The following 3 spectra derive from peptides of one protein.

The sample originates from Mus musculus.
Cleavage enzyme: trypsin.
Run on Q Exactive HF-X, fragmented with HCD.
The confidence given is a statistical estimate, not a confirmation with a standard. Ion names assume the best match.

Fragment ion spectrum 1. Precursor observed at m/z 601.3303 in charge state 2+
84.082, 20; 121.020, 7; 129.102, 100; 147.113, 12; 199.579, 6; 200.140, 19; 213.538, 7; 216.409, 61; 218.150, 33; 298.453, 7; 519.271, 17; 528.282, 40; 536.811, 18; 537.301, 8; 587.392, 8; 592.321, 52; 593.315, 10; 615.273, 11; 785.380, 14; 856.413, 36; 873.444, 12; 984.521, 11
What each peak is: 129.102 -> y1-H2O, 592.321 -> prec-H2O²⁺, 528.282 -> b10²⁺, 856.413 -> b8, 218.150 -> y2, 84.082 -> imm K-NH3, 200.140 -> y2-H2O, 536.811 -> y10²⁺, 519.271 -> b10-H2O²⁺, 785.380 -> b7, 147.113 -> y1, 984.521 -> b9, 615.273 -> b5, 587.392 -> y6
Best match: EREAELGAKAK, probability 99%

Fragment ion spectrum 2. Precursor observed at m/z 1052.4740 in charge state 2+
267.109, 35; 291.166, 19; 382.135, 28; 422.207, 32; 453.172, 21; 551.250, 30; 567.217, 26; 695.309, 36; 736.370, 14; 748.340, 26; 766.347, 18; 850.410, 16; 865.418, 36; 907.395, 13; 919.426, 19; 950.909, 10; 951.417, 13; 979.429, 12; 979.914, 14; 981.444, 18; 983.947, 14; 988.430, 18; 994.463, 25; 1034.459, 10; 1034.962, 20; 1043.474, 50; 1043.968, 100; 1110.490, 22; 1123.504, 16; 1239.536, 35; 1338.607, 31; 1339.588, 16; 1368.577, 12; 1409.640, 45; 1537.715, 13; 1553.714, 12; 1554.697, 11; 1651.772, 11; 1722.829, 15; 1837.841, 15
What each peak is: 1043.968 -> prec-NH3²⁺, 1043.474 -> prec-H2O²⁺, 1409.640 -> y13, 865.418 -> b8, 695.309 -> b6, 1239.536 -> y11, 267.109 -> b2, 422.207 -> y4, 1338.607 -> y12, 551.250 -> y5, 382.135 -> b3, 567.217 -> b5, 748.340 -> b7-H2O, 994.463 -> b9, 1110.490 -> y10, 453.172 -> b4, 919.426 -> y17²⁺, 291.166 -> y3, 981.444 -> y9, 766.347 -> b7, 850.410 -> y8, 1123.504 -> b10, 1722.829 -> y16, 1837.841 -> y17, 736.370 -> y7, 983.947 -> y18²⁺, 951.417 -> b17²⁺ M+1, 907.395 -> b16²⁺, 979.429 -> b18²⁺, 1553.714 -> b14, 1368.577 -> b12, 1651.772 -> y15, 950.909 -> b17²⁺
Best match: HEDANKAVEEMNGKEMSGK, probability 99%

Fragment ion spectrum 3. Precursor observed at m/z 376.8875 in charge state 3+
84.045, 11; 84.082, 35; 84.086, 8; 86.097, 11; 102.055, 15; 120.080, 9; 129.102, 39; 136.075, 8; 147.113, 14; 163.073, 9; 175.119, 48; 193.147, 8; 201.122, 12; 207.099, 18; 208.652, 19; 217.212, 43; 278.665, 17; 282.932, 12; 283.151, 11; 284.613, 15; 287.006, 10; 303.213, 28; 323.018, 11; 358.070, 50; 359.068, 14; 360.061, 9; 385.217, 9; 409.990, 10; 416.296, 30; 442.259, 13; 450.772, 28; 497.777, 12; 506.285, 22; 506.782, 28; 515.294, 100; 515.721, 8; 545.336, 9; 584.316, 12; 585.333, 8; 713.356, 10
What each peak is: 515.294 -> y8²⁺, 175.119 -> y1, 84.082 -> imm K-NH3, 416.296 -> y3, 506.782 -> y8-NH3²⁺, 303.213 -> y2, 450.772 -> y7²⁺, 506.285 -> y8-H2O²⁺, 208.652 -> y3²⁺, 102.055 -> imm E, 442.259 -> y7-NH3²⁺, 584.316 -> b5, 201.122 -> a2, 84.045 -> imm E-H2O, 86.097 -> imm L/I, 713.356 -> b6, 385.217 -> b3, 545.336 -> y4
Best match: VERQAELKR, probability 99%

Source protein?
Polyadenylate-binding protein (Pabpc4, Q6PHQ9).

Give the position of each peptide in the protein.
EREAELGAKAK (178-188), HEDANKAVEEMNGKEMSGK (241-259), VERQAELKR (270-278).

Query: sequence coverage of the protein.
39 out of 660 residues (6%).